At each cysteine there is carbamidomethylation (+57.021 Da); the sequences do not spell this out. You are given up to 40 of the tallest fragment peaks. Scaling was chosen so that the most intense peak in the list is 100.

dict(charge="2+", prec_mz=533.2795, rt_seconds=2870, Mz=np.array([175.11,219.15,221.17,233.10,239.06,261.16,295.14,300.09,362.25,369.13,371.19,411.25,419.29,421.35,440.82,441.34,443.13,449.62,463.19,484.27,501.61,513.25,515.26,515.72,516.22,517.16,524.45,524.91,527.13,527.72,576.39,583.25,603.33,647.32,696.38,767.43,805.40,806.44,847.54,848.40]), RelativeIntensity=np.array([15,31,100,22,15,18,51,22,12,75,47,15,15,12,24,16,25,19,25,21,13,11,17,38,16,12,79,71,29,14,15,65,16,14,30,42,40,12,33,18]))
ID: FAAEALTSQK [very high]
Mods: none; Theoretical neutral mass: 1064.5502 Da; Mass error: -5.4 ppm; Intensity explained: 22%; Bonds covered: 5 of 9; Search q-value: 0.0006; Neutral mass: 1064.544 Da; Stretches of unproven order: F1-A2, A3-E4, S8-K10
Peak annotations: 219.15 [b2]; 362.25 [y3]; 419.29 [b4]; 463.19 [y4]; 524.45 [precursor-H2O++]; 576.39 [y5]; 603.33 [b6]; 647.32 [y6]; 847.54 [y8]; 848.40 [y8 M+1]

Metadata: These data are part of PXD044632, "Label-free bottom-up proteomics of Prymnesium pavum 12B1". organism=Prymnesium parvum. The sample: strain: 12B1; material: lyophilized cell pellet; extract: tryptic peptides (urea/SDS lysate). Proteins were digested with trypsin. Peptides were fragmented with CID and the spectra were recorded on Orbitrap Fusion. Expect fragment mass errors of up to 0.5 m/z.